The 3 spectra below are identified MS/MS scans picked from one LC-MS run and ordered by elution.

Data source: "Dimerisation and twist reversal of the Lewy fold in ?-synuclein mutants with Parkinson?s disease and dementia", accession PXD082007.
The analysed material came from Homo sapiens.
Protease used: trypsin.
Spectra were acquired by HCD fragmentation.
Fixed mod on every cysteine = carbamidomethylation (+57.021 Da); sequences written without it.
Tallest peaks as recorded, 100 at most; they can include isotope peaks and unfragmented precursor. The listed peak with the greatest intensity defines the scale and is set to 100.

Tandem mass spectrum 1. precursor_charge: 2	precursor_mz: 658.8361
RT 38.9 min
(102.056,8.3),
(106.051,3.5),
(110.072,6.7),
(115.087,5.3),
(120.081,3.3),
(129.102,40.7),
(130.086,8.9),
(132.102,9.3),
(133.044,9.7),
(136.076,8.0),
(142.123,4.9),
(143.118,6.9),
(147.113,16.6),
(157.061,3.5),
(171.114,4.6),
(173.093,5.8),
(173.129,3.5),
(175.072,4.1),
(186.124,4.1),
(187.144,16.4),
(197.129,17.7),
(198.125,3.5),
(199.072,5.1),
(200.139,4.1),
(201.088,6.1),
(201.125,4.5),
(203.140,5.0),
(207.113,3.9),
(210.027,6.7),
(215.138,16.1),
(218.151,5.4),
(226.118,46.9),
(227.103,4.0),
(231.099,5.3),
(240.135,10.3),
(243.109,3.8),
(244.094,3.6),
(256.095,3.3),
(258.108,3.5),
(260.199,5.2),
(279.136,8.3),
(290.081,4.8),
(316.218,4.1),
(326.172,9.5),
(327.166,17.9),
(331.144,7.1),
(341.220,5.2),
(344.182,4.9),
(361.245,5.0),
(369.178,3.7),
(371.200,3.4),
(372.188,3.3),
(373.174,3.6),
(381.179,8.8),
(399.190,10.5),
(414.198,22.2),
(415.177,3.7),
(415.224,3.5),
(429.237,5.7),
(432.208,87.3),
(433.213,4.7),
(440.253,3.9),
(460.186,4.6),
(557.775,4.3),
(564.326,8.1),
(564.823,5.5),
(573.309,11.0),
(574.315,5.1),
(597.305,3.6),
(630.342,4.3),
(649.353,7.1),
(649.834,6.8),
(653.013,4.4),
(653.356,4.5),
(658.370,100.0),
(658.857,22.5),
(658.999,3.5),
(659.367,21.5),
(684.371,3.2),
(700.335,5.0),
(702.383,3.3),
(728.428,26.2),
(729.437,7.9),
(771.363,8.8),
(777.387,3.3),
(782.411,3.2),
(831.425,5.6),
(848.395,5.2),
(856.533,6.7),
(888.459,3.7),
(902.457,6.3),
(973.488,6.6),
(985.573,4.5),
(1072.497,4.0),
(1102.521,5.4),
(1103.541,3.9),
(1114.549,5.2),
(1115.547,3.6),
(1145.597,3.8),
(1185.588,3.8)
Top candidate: LTEAAEQNKEAI
Chance of being right: 99%
Ion assignments: b2-H2O 197.129; a2 187.144; b2 215.138; b3-H2O 326.172; y1 132.102; immonium E 102.056; parent-H2O 2+ 649.834; y9 973.488; y8 902.457; y7 831.425; y10 1102.521; b10 1114.549; y2 203.140; b3 344.182; b10 2+ 557.775; b11 1185.588; b10 13C 1115.547; b4 415.224; y6 702.383; y6-H2O 684.371

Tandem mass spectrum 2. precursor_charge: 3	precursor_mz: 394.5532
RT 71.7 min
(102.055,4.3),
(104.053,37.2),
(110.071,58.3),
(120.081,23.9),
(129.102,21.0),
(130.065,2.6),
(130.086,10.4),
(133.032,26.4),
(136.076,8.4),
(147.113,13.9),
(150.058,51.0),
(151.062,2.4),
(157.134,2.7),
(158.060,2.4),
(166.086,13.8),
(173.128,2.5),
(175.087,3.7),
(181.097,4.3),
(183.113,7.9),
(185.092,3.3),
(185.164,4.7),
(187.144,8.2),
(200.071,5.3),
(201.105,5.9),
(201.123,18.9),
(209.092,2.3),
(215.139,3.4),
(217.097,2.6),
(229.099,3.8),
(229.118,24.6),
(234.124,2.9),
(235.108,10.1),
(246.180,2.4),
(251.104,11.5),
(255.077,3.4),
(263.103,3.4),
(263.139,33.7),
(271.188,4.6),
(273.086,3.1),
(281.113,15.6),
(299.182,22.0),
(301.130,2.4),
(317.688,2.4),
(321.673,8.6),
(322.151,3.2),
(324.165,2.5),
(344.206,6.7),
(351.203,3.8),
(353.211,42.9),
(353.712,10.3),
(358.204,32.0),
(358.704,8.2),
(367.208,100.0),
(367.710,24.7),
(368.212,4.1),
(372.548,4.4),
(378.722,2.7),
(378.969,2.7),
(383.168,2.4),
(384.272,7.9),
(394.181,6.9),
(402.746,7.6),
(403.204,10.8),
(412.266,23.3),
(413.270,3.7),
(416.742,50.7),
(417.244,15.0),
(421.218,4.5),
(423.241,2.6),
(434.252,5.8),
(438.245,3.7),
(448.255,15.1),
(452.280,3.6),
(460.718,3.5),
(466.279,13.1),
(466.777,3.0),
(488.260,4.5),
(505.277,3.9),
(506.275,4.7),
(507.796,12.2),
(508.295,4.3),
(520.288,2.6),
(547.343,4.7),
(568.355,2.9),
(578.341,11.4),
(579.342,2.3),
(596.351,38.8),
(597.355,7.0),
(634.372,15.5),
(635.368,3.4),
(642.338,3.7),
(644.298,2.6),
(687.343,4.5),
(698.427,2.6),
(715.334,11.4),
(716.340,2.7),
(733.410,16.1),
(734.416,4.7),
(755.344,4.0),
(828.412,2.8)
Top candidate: RAALPSHVVTM
Chance of being right: 99%
Ion assignments: b7 2+ 367.208; immonium H 110.071; y1 150.058; b8 2+ 416.742; b6 596.351; immonium M 104.053; b7-H2O 2+ 358.204; b7 2+ 13C 367.710; b4 412.266; b3 299.182; int VT 201.123; b7 733.410; b8 2+ 13C 417.244; b9 2+ 466.279; b10-H2O 2+ 507.796; y2 251.104; b6-H2O 578.341; b7-H2O 2+ 13C 358.704; a4 384.272; int VT-H2O 183.113; b6 13C 597.355; b7 13C 734.416; a3 271.188; int PSHV 421.218; b10-H2O 2+ 13C 508.295; b7 2+ 13C2 368.212; b4 13C 413.270; int PS 185.092; int PSH 322.151; b9 2+ 13C 466.777; a6 568.355; int PSHVV 520.288; int SHV 324.165; int VT-CO 173.128; y1 13C 151.062; b6-H2O 13C 579.342

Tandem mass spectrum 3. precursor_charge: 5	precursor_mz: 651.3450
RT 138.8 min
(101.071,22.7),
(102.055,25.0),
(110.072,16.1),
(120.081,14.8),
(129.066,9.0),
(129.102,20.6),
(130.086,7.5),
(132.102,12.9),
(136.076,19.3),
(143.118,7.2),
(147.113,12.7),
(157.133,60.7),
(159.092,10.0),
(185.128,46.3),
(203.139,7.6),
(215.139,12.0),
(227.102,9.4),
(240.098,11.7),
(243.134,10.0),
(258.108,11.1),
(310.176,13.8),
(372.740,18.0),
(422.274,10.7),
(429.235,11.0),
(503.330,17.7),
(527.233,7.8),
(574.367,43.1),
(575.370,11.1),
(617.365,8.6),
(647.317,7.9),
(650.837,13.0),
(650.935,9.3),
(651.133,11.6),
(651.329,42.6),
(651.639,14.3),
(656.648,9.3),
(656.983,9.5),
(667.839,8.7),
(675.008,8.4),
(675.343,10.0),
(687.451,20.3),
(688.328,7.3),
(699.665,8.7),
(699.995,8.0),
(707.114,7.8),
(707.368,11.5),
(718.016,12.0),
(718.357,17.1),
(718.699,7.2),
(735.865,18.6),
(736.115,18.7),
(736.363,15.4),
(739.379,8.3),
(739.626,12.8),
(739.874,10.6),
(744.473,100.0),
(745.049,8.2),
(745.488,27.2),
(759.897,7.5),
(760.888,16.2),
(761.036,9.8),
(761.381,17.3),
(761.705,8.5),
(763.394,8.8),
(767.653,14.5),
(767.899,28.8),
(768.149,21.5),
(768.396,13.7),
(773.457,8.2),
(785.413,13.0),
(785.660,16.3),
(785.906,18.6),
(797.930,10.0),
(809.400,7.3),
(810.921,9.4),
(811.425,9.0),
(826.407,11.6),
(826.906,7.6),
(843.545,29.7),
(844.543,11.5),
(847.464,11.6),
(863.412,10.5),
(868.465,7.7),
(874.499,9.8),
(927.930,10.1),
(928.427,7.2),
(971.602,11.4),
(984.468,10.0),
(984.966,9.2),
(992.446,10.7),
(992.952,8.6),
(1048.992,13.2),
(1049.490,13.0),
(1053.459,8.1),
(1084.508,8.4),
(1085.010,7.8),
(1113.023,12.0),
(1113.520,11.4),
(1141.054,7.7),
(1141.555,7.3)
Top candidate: LAIEAGFRHIDSAHLYNNEEQVGLAIRSK picked at isotope +1
Chance of being right: 90%
Ion assignments: y7 744.473; a2 157.133; b2 185.128; y5 574.367; y8 843.545; immonium E 102.055; immonium Q 101.071; y1-H2O 129.102; y6 687.451; immonium Y 136.076; y7 2+ 372.740; y4 503.330; immonium H 110.072; immonium F 120.081; y1 147.113; int EAG-H2O 240.098; y8 13C 844.543; y9 971.602; int EAG 258.108; y5 13C 575.370; y8 2+ 422.274; b18 3+ 13C 675.343; b20 3+ 761.036; y14 2+ 810.921; y14 2+ 13C 811.425; b18 3+ 675.008; b20 2+ 1141.054; y1-NH3 130.086; b14 2+ 759.897; b20 2+ 13C 1141.555